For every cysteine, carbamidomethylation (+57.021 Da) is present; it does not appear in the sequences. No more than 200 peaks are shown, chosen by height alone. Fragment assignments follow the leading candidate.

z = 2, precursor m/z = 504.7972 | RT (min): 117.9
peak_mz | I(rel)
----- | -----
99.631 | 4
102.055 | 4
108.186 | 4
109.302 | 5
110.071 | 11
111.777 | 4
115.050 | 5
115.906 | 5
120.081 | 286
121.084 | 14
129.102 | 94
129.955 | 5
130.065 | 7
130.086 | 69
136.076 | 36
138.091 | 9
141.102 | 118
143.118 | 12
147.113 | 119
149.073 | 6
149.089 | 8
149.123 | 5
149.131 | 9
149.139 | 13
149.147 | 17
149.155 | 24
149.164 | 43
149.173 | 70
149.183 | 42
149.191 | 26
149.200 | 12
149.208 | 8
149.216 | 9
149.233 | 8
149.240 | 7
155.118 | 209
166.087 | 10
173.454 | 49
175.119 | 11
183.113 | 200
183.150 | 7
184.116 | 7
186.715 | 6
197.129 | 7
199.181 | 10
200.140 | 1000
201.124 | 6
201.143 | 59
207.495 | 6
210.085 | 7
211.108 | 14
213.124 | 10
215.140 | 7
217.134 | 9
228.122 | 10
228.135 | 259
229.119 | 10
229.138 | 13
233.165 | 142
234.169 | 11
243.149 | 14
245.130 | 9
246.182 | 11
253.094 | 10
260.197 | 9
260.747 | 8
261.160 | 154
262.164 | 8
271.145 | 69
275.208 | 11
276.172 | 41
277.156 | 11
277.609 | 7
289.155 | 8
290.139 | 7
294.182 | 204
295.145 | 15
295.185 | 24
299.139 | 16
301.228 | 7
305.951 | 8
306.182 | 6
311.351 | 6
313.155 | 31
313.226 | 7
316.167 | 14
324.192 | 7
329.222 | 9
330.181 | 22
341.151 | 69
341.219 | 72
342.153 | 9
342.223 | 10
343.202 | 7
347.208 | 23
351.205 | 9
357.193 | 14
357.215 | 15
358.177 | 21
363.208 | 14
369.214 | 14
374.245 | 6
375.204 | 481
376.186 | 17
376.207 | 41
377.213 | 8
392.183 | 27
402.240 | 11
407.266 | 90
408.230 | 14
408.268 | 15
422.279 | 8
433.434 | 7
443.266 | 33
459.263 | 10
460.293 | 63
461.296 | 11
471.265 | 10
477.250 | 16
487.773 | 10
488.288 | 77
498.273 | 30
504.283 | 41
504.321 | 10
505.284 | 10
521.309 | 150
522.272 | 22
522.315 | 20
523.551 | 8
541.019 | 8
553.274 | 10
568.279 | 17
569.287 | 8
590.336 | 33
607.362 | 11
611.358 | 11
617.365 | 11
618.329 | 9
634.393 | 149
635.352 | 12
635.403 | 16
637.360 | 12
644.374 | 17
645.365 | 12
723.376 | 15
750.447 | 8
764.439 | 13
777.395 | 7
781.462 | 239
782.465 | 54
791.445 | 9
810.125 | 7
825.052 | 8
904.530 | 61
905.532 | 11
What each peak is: Imm-F = 120.081, Imm-F isotope = 121.084, y1-H2O = 129.102, y1-NH3 = 130.086, y1 = 147.113, a2 = 200.140, a2 isotope = 201.143, b2-NH3 = 211.108, b2 = 228.135, b2 isotope = 229.138, y4++ = 261.160, y2-H2O = 276.172, y2-NH3 = 277.156, y2 = 294.182, y2 isotope = 295.185, internal LNL = 341.219, internal LNL isotope = 342.223, a3 = 347.208, b3-H2O = 357.193, b3-NH3 = 358.177, internal IFL = 374.245, b3 = 375.204, b3 isotope = 376.207, b3 2nd isotope = 377.213, y3 = 407.266, y3 isotope = 408.268, a4 = 460.293, a4 isotope = 461.296, b4-NH3 = 471.265, b4 = 488.288, y4 = 521.309, y4 isotope = 522.315, y5-NH3 = 617.365, y5 = 634.393, y5 isotope = 635.403, y6-NH3 = 764.439, y6 = 781.462, y6 isotope = 782.465
Sequences that fit:
- NIFLNLFK (0.99)
PTMs: none
Calculated monoisotopic mass: 1007.5804 Da
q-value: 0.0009
Protein match: UvrABC system protein A (uvrA, D5RCJ7)
Location: 181-188
Measured neutral mass: 1007.580 Da
Order not fixed by the main ion series: N1-I2

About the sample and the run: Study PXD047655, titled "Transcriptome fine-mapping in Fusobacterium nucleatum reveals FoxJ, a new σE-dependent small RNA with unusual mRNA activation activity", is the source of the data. The sample comes from Fusobacterium nucleatum subsp. nucleatum ATCC 23726. Experimental condition: strain: ATCC 23726; material: cells; genome: NZ_CP028109.1. The protein sample was treated with trypsin for digestion. Fragmentation: HCD; instrument: Orbitrap Fusion.